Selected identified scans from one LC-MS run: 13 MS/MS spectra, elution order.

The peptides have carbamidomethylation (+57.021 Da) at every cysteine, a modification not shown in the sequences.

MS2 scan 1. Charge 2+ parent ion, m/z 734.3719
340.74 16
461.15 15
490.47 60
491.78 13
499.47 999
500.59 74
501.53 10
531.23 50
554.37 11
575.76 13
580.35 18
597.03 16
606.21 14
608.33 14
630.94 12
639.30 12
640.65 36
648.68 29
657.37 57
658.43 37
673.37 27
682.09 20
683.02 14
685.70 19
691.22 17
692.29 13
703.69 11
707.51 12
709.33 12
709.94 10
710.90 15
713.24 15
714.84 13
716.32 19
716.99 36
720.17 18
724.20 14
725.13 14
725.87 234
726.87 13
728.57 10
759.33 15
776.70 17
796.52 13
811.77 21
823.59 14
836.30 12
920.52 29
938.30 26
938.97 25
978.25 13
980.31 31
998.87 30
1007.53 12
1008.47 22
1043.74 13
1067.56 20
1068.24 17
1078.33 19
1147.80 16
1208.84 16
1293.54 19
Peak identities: 657.37 y(6)+; 499.47 y(9)++ +PSR; 648.68 y(12)++ +SPD; 490.47 y(9)-H2O++
Assignment: GNSPDPSRPVAQSR
How sure: 0.90
Formula: C59H98N22O22
Calculated monoisotopic mass: 1466.7226 Da
Bond coverage: 3 of 13
Protein: Major facilitator superfamily MFS_1 (Amuc_1424, B2UKX3)
Species: Akkermansia muciniphila
Neutral mass: 1466.729 Da
Order not fixed by the main ion series: G1-N2, S3-D5, P6-R8, P9-R14

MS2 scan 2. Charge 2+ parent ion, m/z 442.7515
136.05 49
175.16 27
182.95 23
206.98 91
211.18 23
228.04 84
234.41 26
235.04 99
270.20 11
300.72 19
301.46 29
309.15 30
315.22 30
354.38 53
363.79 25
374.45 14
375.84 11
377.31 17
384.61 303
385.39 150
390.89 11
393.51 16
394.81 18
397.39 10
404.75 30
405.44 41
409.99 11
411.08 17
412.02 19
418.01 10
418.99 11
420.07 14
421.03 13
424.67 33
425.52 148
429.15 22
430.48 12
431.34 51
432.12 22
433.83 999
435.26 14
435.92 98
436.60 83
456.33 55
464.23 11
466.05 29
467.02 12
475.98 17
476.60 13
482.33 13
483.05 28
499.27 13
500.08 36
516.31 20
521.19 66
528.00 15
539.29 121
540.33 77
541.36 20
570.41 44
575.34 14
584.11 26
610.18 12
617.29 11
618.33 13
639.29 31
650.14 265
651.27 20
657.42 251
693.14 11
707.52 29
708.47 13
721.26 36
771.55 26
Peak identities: 175.16 y(1)+ +R; 456.33 y(4)+ +API; 570.41 y(5)+ +N; 657.42 y(6)+ +S; 771.55 y(7)+ +N; 228.04 b(2)+ +LN; 315.22 b(3)+ +S; 429.15 b(4)+ +N; 211.18 b(2)-NH3+; 433.83 precursor-H2O++
Assignment: LNSNAPIR
How sure: 0.99
Formula: C37H65N13O12
Calculated monoisotopic mass: 883.4876 Da
Bond coverage: 5 of 7
Protein: Uncharacterized protein (Amuc_0222, B2UMB6)
Species: Akkermansia muciniphila
Neutral mass: 883.488 Da
Order not fixed by the main ion series: A5-I7

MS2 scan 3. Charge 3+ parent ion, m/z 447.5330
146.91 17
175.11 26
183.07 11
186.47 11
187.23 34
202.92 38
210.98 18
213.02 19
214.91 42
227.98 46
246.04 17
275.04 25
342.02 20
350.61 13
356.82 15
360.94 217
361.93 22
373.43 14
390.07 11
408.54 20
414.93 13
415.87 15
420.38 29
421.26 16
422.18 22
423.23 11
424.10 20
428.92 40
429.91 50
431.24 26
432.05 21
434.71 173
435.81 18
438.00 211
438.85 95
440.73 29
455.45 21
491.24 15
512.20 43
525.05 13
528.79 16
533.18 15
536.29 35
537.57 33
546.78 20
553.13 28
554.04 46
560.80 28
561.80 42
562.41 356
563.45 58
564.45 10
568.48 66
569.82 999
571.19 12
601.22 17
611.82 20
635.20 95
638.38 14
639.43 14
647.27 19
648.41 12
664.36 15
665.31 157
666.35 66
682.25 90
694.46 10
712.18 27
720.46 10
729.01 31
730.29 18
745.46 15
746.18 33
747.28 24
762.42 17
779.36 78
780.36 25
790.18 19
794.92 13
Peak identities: 512.20 y(8)++; 569.82 y(9)++ +D; 635.20 y(10)++ +M; 175.11 a(2)+
Assignment: AMDSM[+15.9949]DLEREK
How sure: 0.95
Formula: C52H89N15O22S2
Calculated monoisotopic mass: 1339.5748 Da
Bond coverage: 3 of 10
Protein: Large ribosomal subunit assembly factor BipA (bipA, B2UQ24)
Species: Akkermansia muciniphila
Neutral mass: 1339.577 Da
Order not fixed by the main ion series: S4-K11

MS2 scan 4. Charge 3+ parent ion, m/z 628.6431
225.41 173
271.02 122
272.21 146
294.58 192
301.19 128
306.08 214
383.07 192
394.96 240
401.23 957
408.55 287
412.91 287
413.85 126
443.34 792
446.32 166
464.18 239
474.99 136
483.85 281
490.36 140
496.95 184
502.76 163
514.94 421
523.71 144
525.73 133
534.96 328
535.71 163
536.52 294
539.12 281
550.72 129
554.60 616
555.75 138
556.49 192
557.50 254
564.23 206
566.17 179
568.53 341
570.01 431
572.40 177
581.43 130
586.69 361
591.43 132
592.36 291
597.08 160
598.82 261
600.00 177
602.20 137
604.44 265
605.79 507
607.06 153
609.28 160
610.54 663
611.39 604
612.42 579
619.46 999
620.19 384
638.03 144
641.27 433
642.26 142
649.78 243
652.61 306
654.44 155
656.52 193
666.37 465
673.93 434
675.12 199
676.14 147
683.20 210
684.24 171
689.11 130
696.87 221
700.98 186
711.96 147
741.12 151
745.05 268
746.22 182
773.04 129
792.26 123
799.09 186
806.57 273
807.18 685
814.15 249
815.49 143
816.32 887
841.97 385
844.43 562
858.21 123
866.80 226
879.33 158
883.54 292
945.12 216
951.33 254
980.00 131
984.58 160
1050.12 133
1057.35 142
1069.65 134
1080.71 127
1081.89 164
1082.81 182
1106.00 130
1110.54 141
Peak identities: 272.21 y(2)+ +PR; 641.27 y(6)+; 534.96 y(10)++; 570.01 y(11)++ +A; 605.79 y(12)++ +A; 816.32 b(8)+; 984.58 b(10)+ +PA; 807.18 b(16)++; 642.26 y(6)+ isotope
Assignment: VM[+15.9949]NEAIAAPAQMSPNAPR
How sure: 0.90
Formula: C78H130N24O26S2
Calculated monoisotopic mass: 1882.9030 Da
Bond coverage: 6 of 17
Protein: Polyribonucleotide nucleotidyltransferase (pnp, B2UNA9)
Species: Akkermansia muciniphila
Neutral mass: 1882.907 Da
Order not fixed by the main ion series: V1-I6, P9-A10, Q11-M12, S13-A16, P17-R18

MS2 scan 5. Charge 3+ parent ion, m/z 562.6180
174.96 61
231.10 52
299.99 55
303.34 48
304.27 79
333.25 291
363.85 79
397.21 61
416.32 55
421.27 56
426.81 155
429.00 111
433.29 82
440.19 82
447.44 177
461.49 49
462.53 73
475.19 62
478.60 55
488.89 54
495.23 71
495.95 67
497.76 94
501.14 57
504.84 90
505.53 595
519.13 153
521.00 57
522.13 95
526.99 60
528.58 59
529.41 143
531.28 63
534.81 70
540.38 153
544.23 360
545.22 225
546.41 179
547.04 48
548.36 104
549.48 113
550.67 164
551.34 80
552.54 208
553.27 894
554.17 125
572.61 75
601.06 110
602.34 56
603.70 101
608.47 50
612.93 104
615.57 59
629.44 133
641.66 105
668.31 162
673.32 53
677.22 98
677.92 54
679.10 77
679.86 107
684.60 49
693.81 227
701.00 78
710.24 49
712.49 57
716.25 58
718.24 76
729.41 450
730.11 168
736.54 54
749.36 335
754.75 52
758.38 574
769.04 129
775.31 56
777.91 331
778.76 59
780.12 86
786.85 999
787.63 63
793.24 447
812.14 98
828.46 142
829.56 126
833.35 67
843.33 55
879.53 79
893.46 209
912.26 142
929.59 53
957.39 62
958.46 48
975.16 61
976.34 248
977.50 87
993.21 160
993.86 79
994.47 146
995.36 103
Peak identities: 174.96 y(1)+ +R; 333.25 y(3)+ +AS; 793.24 y(7)+; 397.21 y(7)++; 629.44 y(11)++; 693.81 y(12)++ +E; 758.38 y(13)++ +E; 786.85 y(14)++ +G; 299.99 b(3)+ +IGE; 429.00 b(4)+ +E; 893.46 b(8)+; 447.44 b(8)++; 994.47 b(9)+ +T; 497.76 b(9)++; 612.93 b(11)++ +ET; 677.22 b(12)++ +E; 749.36 y(13)-H2O++; 777.91 y(14)-H2O++; 553.27 b(10)-H2O++; 668.31 b(12)-H2O++; 995.36 b(9)+ isotope
Assignment: IGEEIHTITETEASR
How sure: 0.99
Formula: C70H116N20O28
Calculated monoisotopic mass: 1684.8268 Da
Bond coverage: 9 of 14
Protein: Type III restriction protein res subunit (Amuc_1522, B2ULF6)
Species: Akkermansia muciniphila
Neutral mass: 1684.832 Da
Order not fixed by the main ion series: I5-I8, E10-T11, A13-S14

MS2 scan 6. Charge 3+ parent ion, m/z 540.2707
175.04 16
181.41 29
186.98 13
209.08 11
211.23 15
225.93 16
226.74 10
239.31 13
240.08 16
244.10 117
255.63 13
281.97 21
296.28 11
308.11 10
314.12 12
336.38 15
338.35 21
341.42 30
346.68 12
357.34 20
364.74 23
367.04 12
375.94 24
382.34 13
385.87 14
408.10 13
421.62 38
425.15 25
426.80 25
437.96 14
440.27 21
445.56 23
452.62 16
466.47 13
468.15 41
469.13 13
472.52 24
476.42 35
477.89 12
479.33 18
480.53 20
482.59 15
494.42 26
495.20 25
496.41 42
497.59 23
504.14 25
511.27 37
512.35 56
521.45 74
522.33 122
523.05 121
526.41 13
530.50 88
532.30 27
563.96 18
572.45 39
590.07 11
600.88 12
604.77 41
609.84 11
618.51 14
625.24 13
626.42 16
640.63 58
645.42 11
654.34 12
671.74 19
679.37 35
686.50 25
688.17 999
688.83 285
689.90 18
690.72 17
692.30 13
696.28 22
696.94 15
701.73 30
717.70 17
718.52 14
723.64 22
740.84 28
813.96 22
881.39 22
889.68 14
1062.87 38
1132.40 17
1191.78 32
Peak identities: 244.10 y(2)+ +PK; 496.41 y(8)++; 1191.78 y(10)+ +SL; 688.17 b(13)++
Assignment: SPEGGSLFDLEKDPK
How sure: 0.95
Formula: C71H111N17O26
Calculated monoisotopic mass: 1617.7886 Da
Bond coverage: 3 of 14
Protein: Sulfatase (Amuc_0121, B2ULS2)
Species: Akkermansia muciniphila
Neutral mass: 1617.790 Da
Order not fixed by the main ion series: S1-G5, S6-L7, F8-D13, P14-K15

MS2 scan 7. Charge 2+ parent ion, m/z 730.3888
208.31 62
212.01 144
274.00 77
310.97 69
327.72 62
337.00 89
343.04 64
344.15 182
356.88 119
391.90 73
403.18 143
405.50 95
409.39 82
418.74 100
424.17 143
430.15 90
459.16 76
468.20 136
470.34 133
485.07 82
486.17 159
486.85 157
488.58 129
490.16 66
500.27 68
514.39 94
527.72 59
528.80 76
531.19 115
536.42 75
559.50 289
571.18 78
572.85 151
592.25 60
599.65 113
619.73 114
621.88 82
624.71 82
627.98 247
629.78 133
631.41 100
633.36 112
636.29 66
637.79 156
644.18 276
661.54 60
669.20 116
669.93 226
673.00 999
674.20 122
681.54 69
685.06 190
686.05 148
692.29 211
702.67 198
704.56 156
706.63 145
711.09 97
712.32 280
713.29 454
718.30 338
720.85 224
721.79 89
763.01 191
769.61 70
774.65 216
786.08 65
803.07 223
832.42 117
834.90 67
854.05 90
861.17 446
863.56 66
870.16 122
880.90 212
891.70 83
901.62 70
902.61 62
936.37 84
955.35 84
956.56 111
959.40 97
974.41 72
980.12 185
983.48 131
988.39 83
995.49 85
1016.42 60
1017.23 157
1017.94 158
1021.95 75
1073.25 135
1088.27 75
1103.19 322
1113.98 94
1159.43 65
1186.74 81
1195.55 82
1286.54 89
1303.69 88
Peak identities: 490.16 y(4)+; 861.17 y(8)+; 974.41 y(9)+ +L; 1103.19 y(10)+ +E; 356.88 b(4)+; 486.17 b(5)+ +E; 343.04 y(3)-H2O+; 344.15 y(3)-NH3+; 644.18 y(6)-NH3+; 468.20 b(5)-H2O+; 571.18 a(6)+
Assignment: AEGVELSLNGEITK
How sure: 0.90
Formula: C62H106N16O24
Calculated monoisotopic mass: 1458.7566 Da
Bond coverage: 4 of 13
Protein: TonB-dependent receptor (Amuc_0336, B2UMW9)
Species: Akkermansia muciniphila
Neutral mass: 1458.763 Da
Order not fixed by the main ion series: A1-V4, S7-G10, E11-K14

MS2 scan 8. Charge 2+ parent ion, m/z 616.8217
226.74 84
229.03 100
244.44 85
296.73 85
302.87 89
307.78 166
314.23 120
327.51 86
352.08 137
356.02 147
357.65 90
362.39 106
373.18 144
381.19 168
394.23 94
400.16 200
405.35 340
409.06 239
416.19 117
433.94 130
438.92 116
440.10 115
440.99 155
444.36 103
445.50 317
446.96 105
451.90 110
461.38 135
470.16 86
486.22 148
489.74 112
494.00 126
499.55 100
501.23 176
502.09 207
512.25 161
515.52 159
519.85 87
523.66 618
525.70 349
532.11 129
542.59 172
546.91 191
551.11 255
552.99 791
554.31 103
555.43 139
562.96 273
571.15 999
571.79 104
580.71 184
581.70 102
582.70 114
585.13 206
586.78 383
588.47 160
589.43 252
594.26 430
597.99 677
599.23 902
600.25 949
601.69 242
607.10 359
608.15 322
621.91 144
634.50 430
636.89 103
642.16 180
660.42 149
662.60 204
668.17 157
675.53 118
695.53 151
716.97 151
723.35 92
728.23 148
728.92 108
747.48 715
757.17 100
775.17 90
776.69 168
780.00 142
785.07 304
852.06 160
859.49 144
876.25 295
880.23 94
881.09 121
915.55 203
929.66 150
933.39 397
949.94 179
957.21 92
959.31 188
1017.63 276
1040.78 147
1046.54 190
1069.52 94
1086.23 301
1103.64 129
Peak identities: 747.48 y(6)+; 876.25 y(7)+ +E; 933.39 y(8)+ +G; 1103.64 y(10)+ +VA; 229.03 b(2)+ +EV; 486.22 b(5)+ +AGE; 642.16 b(6)+ +R; 1086.23 b(10)+
Assignment: EVAGERAIMEK
How sure: 0.98
Formula: C51H89N15O18S
Calculated monoisotopic mass: 1231.6231 Da
Bond coverage: 7 of 10
Protein: ABC transporter (CXU22_09885, A0A2N8HAR8)
Species: Akkermansia muciniphila
Neutral mass: 1231.629 Da
Order not fixed by the main ion series: A7-E10

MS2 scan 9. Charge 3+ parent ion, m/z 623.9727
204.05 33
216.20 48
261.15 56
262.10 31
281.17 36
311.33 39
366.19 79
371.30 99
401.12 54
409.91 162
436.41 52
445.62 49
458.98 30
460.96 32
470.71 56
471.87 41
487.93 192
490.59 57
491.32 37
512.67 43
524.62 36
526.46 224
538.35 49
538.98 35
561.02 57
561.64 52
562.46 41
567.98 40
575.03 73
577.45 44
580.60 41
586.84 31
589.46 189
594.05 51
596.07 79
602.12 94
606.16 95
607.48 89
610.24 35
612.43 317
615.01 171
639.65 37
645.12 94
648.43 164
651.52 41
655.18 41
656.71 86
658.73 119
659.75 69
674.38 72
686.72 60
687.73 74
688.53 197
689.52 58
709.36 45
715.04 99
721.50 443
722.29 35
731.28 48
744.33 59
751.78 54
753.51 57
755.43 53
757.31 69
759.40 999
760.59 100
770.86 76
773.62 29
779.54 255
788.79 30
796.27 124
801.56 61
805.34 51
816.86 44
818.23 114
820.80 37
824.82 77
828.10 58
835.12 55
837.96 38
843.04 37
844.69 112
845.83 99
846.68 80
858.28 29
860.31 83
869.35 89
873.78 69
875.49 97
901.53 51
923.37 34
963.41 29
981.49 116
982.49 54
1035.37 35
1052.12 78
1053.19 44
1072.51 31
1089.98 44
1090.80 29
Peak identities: 204.05 y(2)+ +GK; 261.15 y(3)+ +G; 674.38 y(7)+; 818.23 y(9)+ +SG; 409.91 y(9)++; 981.49 b(9)+; 648.43 b(13)++; 715.04 y(16)-H2O++; 779.54 y(17)-H2O++; 721.50 b(6)-NH3+; 982.49 b(9)+ isotope
Assignment: FFELNSGDAASGVNTVGGK
How sure: 0.99
Formula: C81H124N22O29
Calculated monoisotopic mass: 1868.8905 Da
Bond coverage: 6 of 18
Protein: SSS sodium solute transporter superfamily (Amuc_0970, B2UQR7)
Species: Akkermansia muciniphila
Neutral mass: 1868.896 Da
Order not fixed by the main ion series: F1-A9, S11-G12, N14-V16, G18-K19

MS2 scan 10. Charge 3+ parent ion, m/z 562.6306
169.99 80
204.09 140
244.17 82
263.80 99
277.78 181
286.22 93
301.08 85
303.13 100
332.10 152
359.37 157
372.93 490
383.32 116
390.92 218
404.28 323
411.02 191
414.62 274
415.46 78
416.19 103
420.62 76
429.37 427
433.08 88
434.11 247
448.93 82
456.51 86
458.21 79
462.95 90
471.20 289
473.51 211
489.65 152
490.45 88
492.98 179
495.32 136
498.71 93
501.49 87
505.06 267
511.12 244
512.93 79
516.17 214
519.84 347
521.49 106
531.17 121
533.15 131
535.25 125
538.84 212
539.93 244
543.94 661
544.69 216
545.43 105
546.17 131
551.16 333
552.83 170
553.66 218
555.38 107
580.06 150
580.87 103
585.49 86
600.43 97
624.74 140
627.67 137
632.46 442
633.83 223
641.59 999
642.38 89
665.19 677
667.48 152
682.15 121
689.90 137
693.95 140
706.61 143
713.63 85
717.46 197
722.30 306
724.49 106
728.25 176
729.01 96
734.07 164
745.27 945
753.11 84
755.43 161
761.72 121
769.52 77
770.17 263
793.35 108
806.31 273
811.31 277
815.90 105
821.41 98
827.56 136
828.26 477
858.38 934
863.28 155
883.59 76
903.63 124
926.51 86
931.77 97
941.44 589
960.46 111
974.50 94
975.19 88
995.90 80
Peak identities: 404.28 y(3)+ +PCK; 551.16 y(4)+ +F; 665.19 y(5)+ +N; 828.26 y(6)+ +Y; 414.62 y(6)++; 941.44 y(7)+ +I; 471.20 y(7)++; 745.27 b(6)+; 372.93 b(6)++; 858.38 b(7)+ +I; 641.59 b(10)++ +YNF; 533.15 y(4)-H2O+; 420.62 b(7)-H2O++
Assignment: KLENFLIYNFPCK
How sure: 0.99
Formula: C80H120N18O20S
Calculated monoisotopic mass: 1684.8647 Da
Bond coverage: 5 of 12
Protein: Beta-galactosidase (Amuc_1686, B2UM60)
Species: Akkermansia muciniphila
Neutral mass: 1684.870 Da
Order not fixed by the main ion series: K1-L6, P11-K13

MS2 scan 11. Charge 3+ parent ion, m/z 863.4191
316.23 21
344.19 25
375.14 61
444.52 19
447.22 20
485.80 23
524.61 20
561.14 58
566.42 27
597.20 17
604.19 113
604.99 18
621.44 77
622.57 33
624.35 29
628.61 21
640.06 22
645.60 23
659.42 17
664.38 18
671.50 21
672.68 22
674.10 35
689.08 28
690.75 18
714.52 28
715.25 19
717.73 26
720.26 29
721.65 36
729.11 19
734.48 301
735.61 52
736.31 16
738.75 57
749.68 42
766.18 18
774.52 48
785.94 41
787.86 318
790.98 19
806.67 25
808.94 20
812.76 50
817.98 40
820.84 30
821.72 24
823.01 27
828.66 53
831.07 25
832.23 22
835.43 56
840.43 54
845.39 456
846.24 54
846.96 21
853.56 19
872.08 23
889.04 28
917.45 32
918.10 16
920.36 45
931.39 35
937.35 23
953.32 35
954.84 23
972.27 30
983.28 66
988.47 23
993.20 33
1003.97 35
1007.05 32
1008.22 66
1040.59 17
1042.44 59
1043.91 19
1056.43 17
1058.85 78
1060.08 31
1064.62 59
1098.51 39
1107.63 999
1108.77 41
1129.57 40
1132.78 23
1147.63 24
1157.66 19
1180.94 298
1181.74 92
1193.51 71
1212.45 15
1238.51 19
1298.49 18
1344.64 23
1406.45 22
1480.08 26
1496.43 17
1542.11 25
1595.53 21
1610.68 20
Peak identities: 624.35 y(6)+; 1042.44 y(10)+; 1107.63 y(21)++; 1180.94 y(22)++ +F; 375.14 b(3)+ +NLF; 1129.57 b(10)+; 1064.62 b(19)++; 787.86 y(15)++ or y(22)+++
Assignment: NLFPATEKLDGCTVSM[+15.9949]ALYDAAGK
How sure: 0.90
Formula: C112H178N28O38S2
Calculated monoisotopic mass: 2587.2298 Da
Bond coverage: 6 of 23
Protein: beta-galactosidase (Amuc_0824, B2UQC2)
Species: Akkermansia muciniphila
Neutral mass: 2587.235 Da
Order not fixed by the main ion series: N1-L2, P4-D10, G11-V14, S15-L18, D20-K24

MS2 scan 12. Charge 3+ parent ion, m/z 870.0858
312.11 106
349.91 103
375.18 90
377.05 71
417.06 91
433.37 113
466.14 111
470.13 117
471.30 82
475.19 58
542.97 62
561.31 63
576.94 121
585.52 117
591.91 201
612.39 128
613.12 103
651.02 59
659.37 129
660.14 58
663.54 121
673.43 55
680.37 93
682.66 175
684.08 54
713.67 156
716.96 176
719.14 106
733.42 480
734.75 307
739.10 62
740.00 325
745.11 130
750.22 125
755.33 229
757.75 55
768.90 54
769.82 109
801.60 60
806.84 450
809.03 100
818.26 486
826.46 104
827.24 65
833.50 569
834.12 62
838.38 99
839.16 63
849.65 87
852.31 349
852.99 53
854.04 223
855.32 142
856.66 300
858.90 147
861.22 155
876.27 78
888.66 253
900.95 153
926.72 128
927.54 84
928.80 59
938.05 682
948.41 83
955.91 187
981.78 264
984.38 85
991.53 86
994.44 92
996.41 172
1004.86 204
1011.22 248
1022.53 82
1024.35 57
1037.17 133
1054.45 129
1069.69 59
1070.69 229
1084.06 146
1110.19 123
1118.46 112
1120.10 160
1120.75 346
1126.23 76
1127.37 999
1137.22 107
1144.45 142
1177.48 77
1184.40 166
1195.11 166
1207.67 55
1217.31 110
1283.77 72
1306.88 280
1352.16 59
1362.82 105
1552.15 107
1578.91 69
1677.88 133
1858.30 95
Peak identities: 375.18 y(3)+ +ISR; 734.75 y(6)+ +FPD; 833.50 y(7)+ +V; 996.41 y(8)+ +Y; 713.67 y(13)++; 838.38 y(15)++ +HL; 613.12 y(16)+++ +C; 733.42 b(14)++; 806.84 b(15)++ +F; 888.66 b(16)++ +Y; 938.05 b(17)++ +V
Assignment: LNEIGMDCHLPGGAFYVFPDISR
How sure: 0.99
Formula: C117H174N30O34S2
Calculated monoisotopic mass: 2607.2250 Da
Bond coverage: 8 of 22
Protein: Aminotransferase (Amuc_1771, B2UMN3)
Species: Akkermansia muciniphila
Neutral mass: 2607.236 Da
Order not fixed by the main ion series: L1-D7, H9-L10, P11-A14, F18-D20, I21-R23

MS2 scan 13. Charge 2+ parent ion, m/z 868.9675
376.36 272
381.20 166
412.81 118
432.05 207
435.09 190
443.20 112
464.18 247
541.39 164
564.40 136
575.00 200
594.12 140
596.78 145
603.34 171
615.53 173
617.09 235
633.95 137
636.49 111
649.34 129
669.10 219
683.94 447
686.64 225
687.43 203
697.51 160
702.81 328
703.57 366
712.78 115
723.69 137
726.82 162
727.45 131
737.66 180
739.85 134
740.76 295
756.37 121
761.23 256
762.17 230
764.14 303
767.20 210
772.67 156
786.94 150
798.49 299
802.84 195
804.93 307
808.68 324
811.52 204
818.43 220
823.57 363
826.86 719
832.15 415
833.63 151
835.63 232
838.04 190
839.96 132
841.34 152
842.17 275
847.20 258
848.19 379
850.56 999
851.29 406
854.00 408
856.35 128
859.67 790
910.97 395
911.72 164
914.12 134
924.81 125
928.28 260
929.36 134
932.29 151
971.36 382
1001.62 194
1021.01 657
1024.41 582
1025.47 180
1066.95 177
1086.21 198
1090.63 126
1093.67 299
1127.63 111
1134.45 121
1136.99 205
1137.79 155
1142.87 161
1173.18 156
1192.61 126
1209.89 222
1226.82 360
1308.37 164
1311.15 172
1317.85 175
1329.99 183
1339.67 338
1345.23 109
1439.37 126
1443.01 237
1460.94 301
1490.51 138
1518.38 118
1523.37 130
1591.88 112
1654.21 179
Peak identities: 649.34 y(5)+; 1024.41 y(8)+ +LDM[+15.9949]; 1339.67 y(11)+ +DSI; 804.93 y(14)++ +VAV; 833.63 y(15)++ +G; 859.67 precursor-H2O++; 1025.47 y(8)+ isotope
Assignment: AGVAVDSILDM[+15.9949]EILFK
How sure: 0.90
Formula: C78H129N17O25S
Calculated monoisotopic mass: 1735.9066 Da
Bond coverage: 5 of 15
Protein: methylmalonyl-CoA mutase (Amuc_1983, B2UNS8)
Species: Akkermansia muciniphila
Neutral mass: 1735.920 Da
Order not fixed by the main ion series: V3-V5, D6-I8, L9-M11, E12-K16

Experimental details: The sample is from Akkermansia muciniphila ATCC BAA-835. The peptides result from digestion with trypsin. The spectra come from LTQ Orbitrap, and fragmentation was by CID. Fragment tolerance: 0.5 m/z.